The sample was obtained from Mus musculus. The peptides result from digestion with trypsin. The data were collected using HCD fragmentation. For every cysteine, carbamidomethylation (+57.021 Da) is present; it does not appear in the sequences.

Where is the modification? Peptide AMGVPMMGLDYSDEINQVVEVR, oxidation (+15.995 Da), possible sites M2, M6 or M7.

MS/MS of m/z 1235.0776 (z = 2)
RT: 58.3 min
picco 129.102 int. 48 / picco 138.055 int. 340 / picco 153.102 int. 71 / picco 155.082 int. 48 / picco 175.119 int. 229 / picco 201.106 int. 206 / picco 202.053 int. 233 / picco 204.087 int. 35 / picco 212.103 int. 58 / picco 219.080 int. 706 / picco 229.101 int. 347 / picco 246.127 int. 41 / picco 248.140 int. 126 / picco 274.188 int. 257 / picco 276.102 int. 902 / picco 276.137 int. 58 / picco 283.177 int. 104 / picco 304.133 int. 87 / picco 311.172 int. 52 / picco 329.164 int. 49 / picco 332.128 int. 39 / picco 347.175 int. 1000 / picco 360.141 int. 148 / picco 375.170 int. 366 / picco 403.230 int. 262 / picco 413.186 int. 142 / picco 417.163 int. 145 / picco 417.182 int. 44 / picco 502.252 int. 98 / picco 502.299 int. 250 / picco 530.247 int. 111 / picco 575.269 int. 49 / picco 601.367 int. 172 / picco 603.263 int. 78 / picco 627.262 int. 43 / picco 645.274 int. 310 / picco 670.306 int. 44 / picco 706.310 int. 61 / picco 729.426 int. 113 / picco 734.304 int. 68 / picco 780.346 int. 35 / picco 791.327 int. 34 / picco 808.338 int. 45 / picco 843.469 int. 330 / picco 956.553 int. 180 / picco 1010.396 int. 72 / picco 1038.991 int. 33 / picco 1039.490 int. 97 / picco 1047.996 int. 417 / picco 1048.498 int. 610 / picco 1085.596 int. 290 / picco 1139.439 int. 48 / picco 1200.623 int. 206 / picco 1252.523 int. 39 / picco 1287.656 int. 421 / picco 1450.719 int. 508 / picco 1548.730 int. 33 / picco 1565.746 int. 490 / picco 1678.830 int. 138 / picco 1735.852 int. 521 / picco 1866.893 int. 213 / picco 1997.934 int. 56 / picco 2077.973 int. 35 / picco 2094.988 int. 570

Modification at M2 explains b2 at 219.080, b3 at 276.102 and y18 at 2094.988; modification at M6 does not. Agreement with b2 at 219.080, b3 at 276.102 and y18 at 2094.988 is found for M2 but not for M7. The peptide is AM(ox)GVPMMGLDYSDEINQVVEVR, with the modification on M2.

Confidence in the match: 0.99
Fragment assignments:
- a4, 347.175
- b3, 276.102
- b2, 219.080
- y18++ isotope, 1048.498
- y18, 2094.988
- y15, 1735.852
- y12, 1450.719
- y13, 1565.746
- y11, 1287.656
- y18++, 1047.996
- b4, 375.170
- internal-PM, 229.101
- y7, 843.469
- internal-PMMGLD, 645.274
- y9, 1085.596
- y3, 403.230
- y2, 274.188
- y4, 502.299
- y1, 175.119
- y16, 1866.893
- internal-PM-CO, 201.106
- y10, 1200.623
- y8, 956.553
- y5, 601.367
- internal-PMM, 360.141
- internal-PMMG, 417.163
- y14, 1678.830
- y6, 729.426
- internal-PMMGL, 530.247
- y18-NH3++, 1039.490
- internal-M(ox)GV, 304.133
- b6, 603.263
- b7, 734.304
- a7, 706.310
- b3-CH4SO, 212.103
- y17, 1997.934
- b4-CH4SO, 311.172
- a6, 575.269
- b2-CH4SO, 155.082
- b7-CH4SO, 670.306
- internal-MGLD, 417.182
- y18-NH3, 2077.973
- b8, 791.327
- y13-NH3, 1548.730
- y18-H2O++, 1038.991